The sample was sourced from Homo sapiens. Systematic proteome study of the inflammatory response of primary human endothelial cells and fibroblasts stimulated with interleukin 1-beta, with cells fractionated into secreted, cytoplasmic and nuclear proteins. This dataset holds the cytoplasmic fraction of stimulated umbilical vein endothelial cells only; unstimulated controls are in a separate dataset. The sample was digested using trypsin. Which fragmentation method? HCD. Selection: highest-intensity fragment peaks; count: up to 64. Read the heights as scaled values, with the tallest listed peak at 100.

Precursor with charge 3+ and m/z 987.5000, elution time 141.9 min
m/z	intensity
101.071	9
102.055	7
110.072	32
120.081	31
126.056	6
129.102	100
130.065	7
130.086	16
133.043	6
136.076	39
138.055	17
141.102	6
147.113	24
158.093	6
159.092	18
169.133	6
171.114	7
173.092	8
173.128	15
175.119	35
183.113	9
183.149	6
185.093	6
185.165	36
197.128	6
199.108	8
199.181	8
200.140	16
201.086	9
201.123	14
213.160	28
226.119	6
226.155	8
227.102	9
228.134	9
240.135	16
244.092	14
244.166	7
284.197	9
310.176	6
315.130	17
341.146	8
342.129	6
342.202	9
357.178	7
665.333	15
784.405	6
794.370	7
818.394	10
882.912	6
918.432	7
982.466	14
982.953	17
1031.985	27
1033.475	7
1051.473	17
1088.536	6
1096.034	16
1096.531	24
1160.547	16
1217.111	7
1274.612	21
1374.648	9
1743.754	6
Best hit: IVAENLEKVQAEAERLDQEEAQYQR isolated at M+1, 0.55 or IVAEN(deam)LEKVQAEAERLDQEEAQYQR, 0.35
Protein match: Beclin-1 (BECN1, Q14457)
Measured neutral mass: 2959.478 Da (M+1 peak)
Peak assignments for the first candidate: 101.071 -> Q immonium, 102.055 -> E immonium, 136.076 -> Y immonium, 158.093 -> y1-NH3, 175.119 -> y1, 185.165 -> a2, 213.160 -> b2, 284.197 -> b3, 315.130 -> AEN internal, 357.178 -> ENL internal, 665.333 -> y5, 794.370 -> y6, 818.394 -> y13 2+, 882.912 -> y14 2+, 918.432 -> y15 2+, 982.466 -> y16 2+, 1031.985 -> y17 2+, 1033.475 -> y8-H2O, 1051.473 -> y8, 1096.034 -> y18 2+, 1096.531 -> y18 2+ 13C, 1160.547 -> y19 2+, 1217.111 -> y20 2+